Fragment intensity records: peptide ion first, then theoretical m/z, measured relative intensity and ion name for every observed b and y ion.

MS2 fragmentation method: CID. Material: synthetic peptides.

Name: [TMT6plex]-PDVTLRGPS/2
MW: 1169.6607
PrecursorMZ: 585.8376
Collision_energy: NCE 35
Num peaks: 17
203.10 60 y2
260.12 40 y3
416.23 40 y4
422.73 20 y8²⁺
442.25 999 b2
456.28 529 b6²⁺
484.79 200 b7²⁺
529.31 60 y5
533.32 380 b8²⁺
541.32 130 b3
630.36 90 y6
642.37 130 b4
729.43 809 y7
755.45 150 b5
844.45 40 y8
911.55 20 b6
968.57 10 b7

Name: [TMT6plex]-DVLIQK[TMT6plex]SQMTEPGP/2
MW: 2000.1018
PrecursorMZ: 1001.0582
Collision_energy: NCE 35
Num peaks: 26
345.20 40 b1
444.27 20 b2
557.35 40 b3
621.89 10 b7²⁺
670.43 40 b4
685.92 50 b8²⁺
751.44 80 b9²⁺
779.43 20 y12²⁺
798.49 20 b5
801.97 70 b10²⁺
828.96 20 y13²⁺
846.37 10 y8
866.49 999 b11²⁺
915.02 60 b12²⁺
943.53 180 b13²⁺
1155.75 30 b6
1203.62 20 y9
1242.78 10 b7
1331.68 30 y10
1370.84 20 b8
1444.77 10 y11
1501.88 20 b9
1557.85 10 y12
1602.93 20 b10
1656.92 10 y13
1731.97 60 b11

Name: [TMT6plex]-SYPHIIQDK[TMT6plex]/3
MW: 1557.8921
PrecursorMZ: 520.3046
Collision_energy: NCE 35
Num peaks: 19
310.18 30 y3²⁺
357.69 999 b4²⁺
366.73 40 y4²⁺
376.28 150 y1
414.23 639 b5²⁺
423.27 40 y5²⁺
470.78 310 b6²⁺
480.27 80 b2
491.30 230 y2
534.81 140 b7²⁺
540.32 20 y7²⁺
577.32 50 b3
592.32 140 b8²⁺
619.36 440 y3
621.86 20 y8²⁺
714.38 210 b4
732.45 420 y4
827.46 20 b5
845.53 50 y5

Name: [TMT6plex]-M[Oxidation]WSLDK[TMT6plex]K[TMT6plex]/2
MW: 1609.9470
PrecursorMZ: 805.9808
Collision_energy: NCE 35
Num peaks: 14
376.28 70 y1
377.21 50 b1
481.33 10 y4²⁺
563.28 30 b2
617.88 110 y6²⁺
650.32 30 b3
733.53 999 y2
763.40 60 b4
848.56 70 y3
878.43 519 b5
961.64 60 y4
1048.68 70 y5
1234.76 130 y6
1235.69 80 b6

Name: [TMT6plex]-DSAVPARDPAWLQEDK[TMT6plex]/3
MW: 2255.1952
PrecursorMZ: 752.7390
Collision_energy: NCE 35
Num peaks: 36
345.20 110 b1
376.28 410 y1
432.23 40 b2
463.77 120 b7²⁺
491.30 130 y2
503.27 150 b3
521.28 999 b8²⁺
524.29 10 y6²⁺
569.81 30 b9²⁺
602.33 340 b4
605.32 60 b10²⁺
608.33 40 y8²⁺
620.35 150 y3
665.85 20 y9²⁺
698.36 270 b11²⁺
699.39 100 b5
743.90 70 y10²⁺
754.91 10 b12²⁺
770.42 40 b6
818.94 160 b13²⁺
827.94 360 y12²⁺
861.49 150 y5
877.48 60 y13²⁺
883.46 210 b14²⁺
912.99 60 y14²⁺
926.53 20 b7
940.97 809 b15²⁺
956.51 200 y15²⁺
1041.55 210 b8
1047.57 60 y6
1118.60 10 y7
1209.64 20 b10
1215.66 360 y8
1330.68 50 y9
1395.72 30 b11
1508.81 20 b12

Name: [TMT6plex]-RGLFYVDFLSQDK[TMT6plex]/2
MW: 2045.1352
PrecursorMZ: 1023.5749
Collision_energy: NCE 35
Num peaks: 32
376.28 350 y1
386.27 50 b1
483.29 10 b6²⁺
491.30 50 y2
541.29 20 y7²⁺
556.38 20 b3
614.34 20 b8²⁺
619.36 30 y3
670.88 50 b9²⁺
703.45 20 b4
706.39 90 y4
714.40 30 b10²⁺
745.89 20 y10²⁺
778.43 30 b11²⁺
802.43 20 y11²⁺
819.48 80 y5
830.94 40 y12²⁺
835.94 180 b12²⁺
866.51 70 b5
965.58 180 b6
966.55 999 y6
1080.60 949 b7
1081.57 480 y7
1180.64 40 y8
1227.67 40 b8
1340.76 70 b9
1343.70 50 y9
1427.79 20 b10
1490.77 30 y10
1555.85 50 b11
1660.88 80 y12
1670.87 649 b12

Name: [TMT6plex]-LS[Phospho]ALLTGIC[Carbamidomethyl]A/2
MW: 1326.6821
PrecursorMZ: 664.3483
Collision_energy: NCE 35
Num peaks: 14
250.09 470 y2
343.25 30 b1
363.17 30 y3
420.19 110 y4
510.25 40 b2
521.24 330 y5
581.29 100 b3
634.32 170 y6
694.37 150 b4
747.41 20 y7
807.46 470 b5
908.51 150 b6
965.53 120 b7
1078.61 999 b8

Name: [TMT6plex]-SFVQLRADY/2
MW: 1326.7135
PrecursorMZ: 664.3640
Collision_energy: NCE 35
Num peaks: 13
317.20 20 b1
464.27 30 b2
480.80 110 b6²⁺
516.31 30 b7²⁺
524.25 20 y4
563.34 50 b3
573.83 999 b8²⁺
637.33 10 y5
691.40 80 b4
765.39 20 y6
804.48 40 b5
864.46 20 y7
1011.53 40 y8

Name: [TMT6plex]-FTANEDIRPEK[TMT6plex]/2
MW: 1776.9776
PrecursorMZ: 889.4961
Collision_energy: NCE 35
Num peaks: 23
376.28 60 y1
377.24 70 b1
436.28 50 y5²⁺
478.29 50 b2
505.32 10 y2
549.32 40 b3
588.81 20 b8²⁺
602.37 160 y3
650.86 10 y9²⁺
663.37 50 b4
701.38 70 y10²⁺
758.47 50 y4
792.41 110 b5
871.56 999 y5
907.44 859 b6
986.58 70 y6
1020.52 40 b7
1115.63 20 y7
1176.62 80 b8
1229.67 30 y8
1300.71 40 y9
1401.75 70 y10
1402.72 70 b10

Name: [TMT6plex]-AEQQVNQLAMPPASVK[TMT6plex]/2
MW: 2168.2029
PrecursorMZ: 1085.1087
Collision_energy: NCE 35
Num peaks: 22
376.28 60 y1
430.25 20 b2
475.34 20 y2
558.31 30 b3
562.38 60 y3
633.41 40 y4
686.37 70 b4
730.47 80 y5
785.44 70 b5
827.52 999 y6
899.48 50 b6
958.56 150 y7
1027.54 100 b7
1029.60 140 y8
1140.62 150 b8
1142.68 60 y9
1211.66 330 b9
1270.74 20 y10
1342.70 639 b10
1384.78 50 y11
1483.85 20 y12
1611.91 10 y13